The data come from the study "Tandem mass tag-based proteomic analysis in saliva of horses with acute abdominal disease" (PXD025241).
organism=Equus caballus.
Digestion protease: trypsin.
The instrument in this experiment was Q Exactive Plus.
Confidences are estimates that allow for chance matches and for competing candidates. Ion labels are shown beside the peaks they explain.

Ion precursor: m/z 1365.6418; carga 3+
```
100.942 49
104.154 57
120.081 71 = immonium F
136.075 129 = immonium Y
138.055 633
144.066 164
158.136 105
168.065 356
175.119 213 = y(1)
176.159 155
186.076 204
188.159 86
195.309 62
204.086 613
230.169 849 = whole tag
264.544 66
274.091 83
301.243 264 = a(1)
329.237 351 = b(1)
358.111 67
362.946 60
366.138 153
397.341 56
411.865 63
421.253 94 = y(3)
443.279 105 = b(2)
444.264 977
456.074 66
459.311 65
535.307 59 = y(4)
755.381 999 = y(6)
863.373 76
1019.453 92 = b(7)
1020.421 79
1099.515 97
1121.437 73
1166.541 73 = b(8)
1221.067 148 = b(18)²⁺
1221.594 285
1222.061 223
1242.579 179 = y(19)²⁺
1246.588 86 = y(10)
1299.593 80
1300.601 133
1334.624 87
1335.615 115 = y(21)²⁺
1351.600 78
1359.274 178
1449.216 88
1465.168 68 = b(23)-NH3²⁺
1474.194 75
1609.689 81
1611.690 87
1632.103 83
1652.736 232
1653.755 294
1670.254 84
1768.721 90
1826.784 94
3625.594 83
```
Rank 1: [TMT6plex]-VNGEC[Carbamidomethyl]TEFSAVADK[TMT6plex]TEEDGVYSVNYDGYNVFR at M+2
ID confidence: about even
Other contenders: [TMT6plex]-VN[Deamidated]GEC[Carbamidomethyl]TEFSAVADK[TMT6plex]TEEDGVYSVNYDGYNVFR at M+1 - less likely; [TMT6plex]-VNGEC[Carbamidomethyl]TEFSAVADK[TMT6plex]TEEDGVYSVN[Deamidated]YDGYNVFR at M+1 - less likely